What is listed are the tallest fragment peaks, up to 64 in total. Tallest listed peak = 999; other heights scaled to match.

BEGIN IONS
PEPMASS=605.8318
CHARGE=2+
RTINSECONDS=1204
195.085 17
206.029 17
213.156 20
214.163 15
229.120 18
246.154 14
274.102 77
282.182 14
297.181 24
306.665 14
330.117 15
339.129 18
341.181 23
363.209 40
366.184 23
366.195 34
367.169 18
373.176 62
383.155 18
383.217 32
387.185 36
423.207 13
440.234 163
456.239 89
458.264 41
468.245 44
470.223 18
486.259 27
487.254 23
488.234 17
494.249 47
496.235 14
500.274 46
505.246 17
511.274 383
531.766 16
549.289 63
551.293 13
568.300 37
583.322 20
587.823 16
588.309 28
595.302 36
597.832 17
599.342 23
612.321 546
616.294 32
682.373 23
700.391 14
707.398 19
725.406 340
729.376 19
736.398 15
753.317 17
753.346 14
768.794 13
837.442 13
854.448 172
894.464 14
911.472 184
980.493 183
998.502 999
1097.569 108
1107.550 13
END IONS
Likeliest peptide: LVSGELTAGHAR
Assignment confidence: 99%
Other candidates: none in contention
Monoisotopic mass: 1209.6466 Da; Intensity explained: 84%; Cleavages seen: 10 of 11; Source protein: Chromosome-partitioning protein ParB (parB, B8GW30); Position in protein: 193-204; Protein's organism: Caulobacter vibrioides
Assigned peaks:
- y10, 998.50
- y6, 612.32
- y5, 511.27
- y7, 725.41
- y9, 911.47
- y10-H2O, 980.49
- y8, 854.45
- y4, 440.23
- y11, 1097.57
- y9++, 456.24
- int. SGE, 274.10
- y11++, 549.29
- y5-NH3, 494.25
- b5-H2O, 468.25
- a5, 458.26
- y7++, 363.21
- int. SGEL, 387.19
- y6-NH3, 595.30
- y3, 383.22
- b5, 486.26
- b6, 599.34
- y3-NH3, 366.18
- b7-H2O, 682.37
- y7-H2O, 707.40
- b7, 700.39
- y2, 246.15
- b3-H2O, 282.18
- y6++, 306.67
- y4-NH3, 423.21

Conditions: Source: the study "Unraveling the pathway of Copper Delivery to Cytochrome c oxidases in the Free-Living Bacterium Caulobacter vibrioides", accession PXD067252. Source species: Caulobacter vibrioides NA1000. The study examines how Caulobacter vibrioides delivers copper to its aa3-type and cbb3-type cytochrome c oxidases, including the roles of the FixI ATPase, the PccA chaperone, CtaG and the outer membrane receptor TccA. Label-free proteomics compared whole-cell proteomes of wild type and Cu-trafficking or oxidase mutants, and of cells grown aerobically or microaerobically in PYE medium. Washed cell pellets lysed by pressure disruption with 0.01% SDS; FASP with DTT/iodoacetamide and overnight trypsin digestion; nanoElute C18 25 cm nano-LC coupled to timsTOF Pro, DDA-PASEF, Mascot search. Recorded for this sample: strain: NA1000; material: whole cells. The protein sample was treated with trypsin for digestion. Spectra from timsTOF Pro.